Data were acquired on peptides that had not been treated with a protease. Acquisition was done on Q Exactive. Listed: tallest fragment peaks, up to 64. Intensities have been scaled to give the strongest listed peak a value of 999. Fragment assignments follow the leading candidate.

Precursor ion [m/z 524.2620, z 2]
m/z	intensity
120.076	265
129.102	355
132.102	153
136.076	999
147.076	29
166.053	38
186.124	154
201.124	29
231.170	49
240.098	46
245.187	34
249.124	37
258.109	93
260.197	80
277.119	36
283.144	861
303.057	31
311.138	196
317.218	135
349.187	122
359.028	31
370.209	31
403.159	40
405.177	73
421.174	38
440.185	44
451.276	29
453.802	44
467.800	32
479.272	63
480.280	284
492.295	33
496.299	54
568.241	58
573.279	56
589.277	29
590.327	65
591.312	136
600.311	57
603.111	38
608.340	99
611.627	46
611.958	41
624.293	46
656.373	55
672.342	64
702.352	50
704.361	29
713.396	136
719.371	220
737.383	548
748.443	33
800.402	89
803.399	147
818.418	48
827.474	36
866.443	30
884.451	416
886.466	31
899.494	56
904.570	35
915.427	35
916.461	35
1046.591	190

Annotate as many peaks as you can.
- y1, 132.102
- immonium Y, 136.076
- internal GK, 186.124
- internal EQ-H2O, 240.098
- internal FE-CO, 249.124
- internal EQ, 258.109
- y2, 260.197
- internal FE, 277.119
- a2, 283.144
- b2, 311.138
- y3, 317.218
- internal YGK, 349.187
- internal EQY-H2O, 403.159
- internal FEQ, 405.177
- internal EQY, 421.174
- b3, 440.185
- y4, 480.280
- b4, 568.241
- y5-NH3, 591.312
- y5, 608.340
- y6-H2O, 719.371
- y6, 737.383
- y7-H2O, 866.443
- y7, 884.451

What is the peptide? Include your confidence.
YFEQYGKI, probability 0.99

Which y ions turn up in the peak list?
y1, y2, y3, y4, y5, y6 and y7.